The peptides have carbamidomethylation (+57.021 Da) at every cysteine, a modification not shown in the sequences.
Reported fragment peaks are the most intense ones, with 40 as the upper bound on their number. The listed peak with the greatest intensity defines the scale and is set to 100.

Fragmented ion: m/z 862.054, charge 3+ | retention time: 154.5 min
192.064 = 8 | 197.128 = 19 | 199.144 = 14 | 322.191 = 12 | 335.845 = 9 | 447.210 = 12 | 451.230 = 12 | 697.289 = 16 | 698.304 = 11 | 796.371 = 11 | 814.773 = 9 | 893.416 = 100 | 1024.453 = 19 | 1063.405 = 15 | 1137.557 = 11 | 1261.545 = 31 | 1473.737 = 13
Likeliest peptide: VVLECHTCFDWLMPVMDEFR, 90%
Mods: only the fixed ones; Elemental formula: C115H170N28O32S4; Calculated monoisotopic mass: 2583.1419 Da; Explained intensity: 80%; Cleavages seen: 9 of 19; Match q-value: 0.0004; Neutral mass: 2583.140 Da
Fragment matches: 197.128 [int. PV] | 199.144 [b2] | 322.191 [y2] | 447.210 [y7++] | 451.230 [y3] | 697.289 [y5] | 796.371 [y6] | 893.416 [y7] | 1024.453 [y8] | 1137.557 [y9] | 1261.545 [b10]

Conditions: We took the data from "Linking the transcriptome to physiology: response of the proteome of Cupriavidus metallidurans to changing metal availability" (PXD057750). This one is from Cupriavidus metallidurans CH34. Recorded for this sample: medium: Tris-buffered mineral salt medium with sodium gluconate. Protein digestion was performed with trypsin. Data were collected with HCD fragmentation on Orbitrap Exploris 480.